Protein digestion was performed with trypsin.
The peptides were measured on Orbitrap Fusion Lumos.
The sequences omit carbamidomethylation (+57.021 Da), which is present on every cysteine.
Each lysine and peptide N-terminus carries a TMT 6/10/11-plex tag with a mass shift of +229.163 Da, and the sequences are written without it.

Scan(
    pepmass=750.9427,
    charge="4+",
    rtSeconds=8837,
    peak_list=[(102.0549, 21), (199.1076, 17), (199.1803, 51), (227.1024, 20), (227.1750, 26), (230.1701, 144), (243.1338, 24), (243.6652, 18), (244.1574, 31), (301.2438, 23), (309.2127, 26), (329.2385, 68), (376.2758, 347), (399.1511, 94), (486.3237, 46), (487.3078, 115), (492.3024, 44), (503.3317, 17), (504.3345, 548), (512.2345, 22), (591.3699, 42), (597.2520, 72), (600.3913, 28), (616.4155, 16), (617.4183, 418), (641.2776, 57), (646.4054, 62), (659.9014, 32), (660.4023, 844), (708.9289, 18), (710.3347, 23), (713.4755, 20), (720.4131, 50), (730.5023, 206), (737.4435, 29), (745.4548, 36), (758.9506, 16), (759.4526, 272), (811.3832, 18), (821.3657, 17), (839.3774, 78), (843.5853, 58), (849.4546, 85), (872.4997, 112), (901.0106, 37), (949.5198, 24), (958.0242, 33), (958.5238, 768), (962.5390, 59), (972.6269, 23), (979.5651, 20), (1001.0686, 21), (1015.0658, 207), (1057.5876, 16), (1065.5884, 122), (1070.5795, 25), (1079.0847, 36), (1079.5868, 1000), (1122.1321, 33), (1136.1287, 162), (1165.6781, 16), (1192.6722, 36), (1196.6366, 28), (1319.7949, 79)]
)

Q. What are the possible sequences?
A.
- VYVEELKPTPEGDLEILLQK [99%]

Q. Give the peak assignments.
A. [(102.0549, "imm. E"), (199.1076, "internal PT"), (199.1803, "internal IL-CO"), (227.1024, "internal PE"), (227.1750, "internal IL"), (230.1701, "tag ion"), (243.1338, "internal EL"), (244.1574, "y2-NH3++"), (301.2438, "a1+"), (309.2127, "y3++"), (329.2385, "b1+"), (376.2758, "y1+"), (399.1511, "internal PEGD"), (486.3237, "y2-H2O+"), (487.3078, "y2-NH3+"), (492.3024, "b2+"), (504.3345, "y2+"), (512.2345, "internal PEGDL"), (591.3699, "b3+"), (597.2520, "internal PTPEGD"), (600.3913, "y3-NH3+"), (617.4183, "y3+"), (641.2776, "internal PEGDLE"), (660.4023, "b7++"), (708.9289, "b8++"), (713.4755, "y4-NH3+"), (720.4131, "b4+"), (730.5023, "y4+"), (759.4526, "b9++"), (843.5853, "y5+"), (849.4546, "b5+"), (872.4997, "b11++"), (901.0106, "b12++"), (949.5198, "b13-H2O++"), (958.5238, "b13++"), (962.5390, "b6+"), (972.6269, "y6+"), (1015.0658, "b14++"), (1070.5795, "b15-H2O++"), (1079.5868, "b15++"), (1136.1287, "b16++"), (1192.6722, "b17++"), (1319.7949, "b7+")]

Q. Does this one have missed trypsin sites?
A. No site was missed.

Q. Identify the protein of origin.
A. Beta-lactoglobulin (LGB, P02754, Bos taurus), residues 57 to 76.

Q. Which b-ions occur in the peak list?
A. b1, b2, b3, b4, b5, b6, b7, b8, b9, b11, b12, b13, b14, b15, b16 and b17.